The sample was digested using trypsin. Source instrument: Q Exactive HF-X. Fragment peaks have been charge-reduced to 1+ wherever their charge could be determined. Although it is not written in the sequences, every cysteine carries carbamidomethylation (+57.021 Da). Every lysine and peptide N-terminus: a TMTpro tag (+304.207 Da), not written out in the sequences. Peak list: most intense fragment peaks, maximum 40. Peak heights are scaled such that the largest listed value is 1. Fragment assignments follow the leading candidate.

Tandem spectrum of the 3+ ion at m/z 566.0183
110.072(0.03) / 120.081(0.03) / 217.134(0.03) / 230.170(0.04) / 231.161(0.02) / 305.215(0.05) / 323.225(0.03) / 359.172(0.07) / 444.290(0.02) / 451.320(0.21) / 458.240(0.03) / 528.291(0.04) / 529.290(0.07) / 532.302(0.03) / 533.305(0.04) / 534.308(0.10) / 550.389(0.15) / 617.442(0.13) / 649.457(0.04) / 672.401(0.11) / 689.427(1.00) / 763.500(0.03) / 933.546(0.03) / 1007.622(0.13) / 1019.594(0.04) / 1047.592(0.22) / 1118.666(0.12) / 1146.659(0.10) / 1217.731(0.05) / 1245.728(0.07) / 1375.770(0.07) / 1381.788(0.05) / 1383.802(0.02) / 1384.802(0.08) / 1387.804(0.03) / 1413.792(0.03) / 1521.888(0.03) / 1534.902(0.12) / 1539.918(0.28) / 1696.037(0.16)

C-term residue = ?
Lysine [K].

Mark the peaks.
* 689.427 = b3
* 1047.592 = b6
* 451.320 = y1
* 1696.037 = precursor
* 550.389 = y2
* 1007.622 = y6
* 1118.666 = a7
* 672.401 = b3-NH3
* 1146.659 = b7
* 359.172 = PFN internal
* 1245.728 = b8
* 305.215 = tag ion
* 1217.731 = y8-H2O
* 649.457 = y3
* 1019.594 = a6
* 458.240 = PFNV internal
* 933.546 = b5
* 763.500 = y4
* 120.081 = imm(F)
* 231.161 = b1++

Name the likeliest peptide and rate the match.
RLDPFNVVK
Chance of being right: 99%

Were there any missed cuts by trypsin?
1: after R1.

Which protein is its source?
Titin (TTN, A0A9F5I8Y1), residues 4979 to 4987.

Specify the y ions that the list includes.
y1, y2, y3, y4 and y6.